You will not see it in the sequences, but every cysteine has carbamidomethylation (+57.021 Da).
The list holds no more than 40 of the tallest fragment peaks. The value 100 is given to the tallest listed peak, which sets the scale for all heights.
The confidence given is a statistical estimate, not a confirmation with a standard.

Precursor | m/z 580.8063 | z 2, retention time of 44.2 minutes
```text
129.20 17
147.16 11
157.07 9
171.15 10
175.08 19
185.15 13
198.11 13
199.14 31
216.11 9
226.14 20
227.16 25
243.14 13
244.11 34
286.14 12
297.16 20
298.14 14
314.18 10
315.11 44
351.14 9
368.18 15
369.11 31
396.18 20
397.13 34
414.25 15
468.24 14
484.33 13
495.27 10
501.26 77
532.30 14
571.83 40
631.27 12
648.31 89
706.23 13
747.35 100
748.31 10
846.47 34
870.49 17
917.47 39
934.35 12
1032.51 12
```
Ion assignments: y1 +R at 175.08, y5 at 501.26, y6 +F at 648.31, y7 +V at 747.35, y8 +V at 846.47, y9 +A at 917.47, y10 +D at 1032.51, b2 +QD at 244.11, b3 +A at 315.11, b4 +V at 414.25, y1-H2O at 157.07, y5-NH3 at 484.33, y6-NH3 at 631.27, b2-H2O at 226.14, b2-NH3 at 227.16, b3-H2O at 297.16, b4-H2O at 396.18, b4-NH3 at 397.13, b5-H2O at 495.27, a2 at 216.11, precursor-H2O++ at 571.83, y7 13C at 748.31
Putative IDs:
1. QDAVVFPAGTR [firm, 99%]
Monoisotopic mass: 1159.5986 Da
Precursor mass error: -0.5 ppm
Bond coverage: 7 of 10
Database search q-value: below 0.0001
Neutral mass: 1159.598 Da

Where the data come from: The sample originates from Salmonella phage SPN3US. The sample: material: cells; medium: M9CA medium with glucose. The peptides come from proteins digested with trypsin. Spectrometer: Orbitrap Fusion Lumos. Low-resolution MS/MS; allow 0.5 m/z on fragment masses.